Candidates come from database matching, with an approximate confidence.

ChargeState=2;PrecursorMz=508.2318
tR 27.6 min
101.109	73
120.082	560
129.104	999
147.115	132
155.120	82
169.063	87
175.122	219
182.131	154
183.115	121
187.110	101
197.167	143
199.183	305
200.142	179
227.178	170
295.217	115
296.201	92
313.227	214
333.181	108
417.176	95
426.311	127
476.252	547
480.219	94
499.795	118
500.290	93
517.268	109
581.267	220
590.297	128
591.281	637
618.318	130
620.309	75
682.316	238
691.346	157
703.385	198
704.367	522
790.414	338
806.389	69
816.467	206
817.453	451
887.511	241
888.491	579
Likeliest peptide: EGFTTM[+15.9949]GEK (confidence 0.99)
Chemical formula: C42H66N10O17S
Monoisotopic mass: 1014.4328 Da
Intensity explained: 30%
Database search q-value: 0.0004
Order not fixed by the main ion series: E1-F3, G7-E8
Peak labels:
* 101.11 = Imm-K
* 120.08 = Imm-F
* 129.10 = y1-18
* 147.12 = y1
* 169.06 = b2-18
* 333.18 = y3
* 480.22 = y4
* 517.27 = y5-64
* 581.27 = y5
* 618.32 = y6-64
* 682.32 = y6
Probably co-isolated: KAILNTAER, charge 2, m/z 508.30; its peaks: y1 175.12, b2 200.14, b3 313.23, b4 426.31, y4 476.25, y5 590.30, y6 703.39, y7 816.47, y8 887.51

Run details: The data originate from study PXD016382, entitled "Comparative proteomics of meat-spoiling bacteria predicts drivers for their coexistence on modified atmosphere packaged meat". The digest was prepared with trypsin. Instrument: Q Exactive HF-X, HCD.